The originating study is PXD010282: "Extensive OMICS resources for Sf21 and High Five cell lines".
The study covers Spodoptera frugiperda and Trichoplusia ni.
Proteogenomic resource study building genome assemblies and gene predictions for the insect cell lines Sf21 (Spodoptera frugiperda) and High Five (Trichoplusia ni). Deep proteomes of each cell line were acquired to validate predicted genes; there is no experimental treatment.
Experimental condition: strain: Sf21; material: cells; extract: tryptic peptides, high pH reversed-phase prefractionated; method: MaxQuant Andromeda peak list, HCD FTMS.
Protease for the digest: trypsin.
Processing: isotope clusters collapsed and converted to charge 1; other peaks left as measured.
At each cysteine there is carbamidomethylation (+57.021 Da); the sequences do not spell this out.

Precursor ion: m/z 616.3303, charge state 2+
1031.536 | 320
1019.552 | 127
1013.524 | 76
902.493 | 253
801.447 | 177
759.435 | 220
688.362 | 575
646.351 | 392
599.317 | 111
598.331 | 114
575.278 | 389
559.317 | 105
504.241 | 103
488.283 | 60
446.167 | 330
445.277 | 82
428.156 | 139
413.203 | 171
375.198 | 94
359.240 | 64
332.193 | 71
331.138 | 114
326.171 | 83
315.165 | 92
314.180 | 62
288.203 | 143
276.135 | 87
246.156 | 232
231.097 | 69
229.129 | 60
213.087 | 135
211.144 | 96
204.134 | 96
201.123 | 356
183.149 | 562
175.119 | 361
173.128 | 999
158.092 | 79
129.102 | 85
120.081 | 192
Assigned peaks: {"158.092": "y1-NH3", "173.128": "a2", "175.119": "y1", "201.123": "b2", "213.087": "internal ET-H2O", "229.129": "y2-NH3", "231.097": "internal ET", "246.156": "y2", "375.198": "y3", "413.203": "b4-H2O", "504.241": "y4", "575.278": "y5", "688.362": "y6", "801.447": "y7", "902.493": "y8", "1013.524": "y9-H2O", "1031.536": "y9"}
Peptide candidates:
  SIETILAEEAR - firm
Modifications: none; Molecular formula: C52H90N14O20; Calculated monoisotopic mass: 1230.6456 Da; Mass error: +0.4 ppm; Intensity explained: 56%; Backbone bonds with an ion: 9 of 10; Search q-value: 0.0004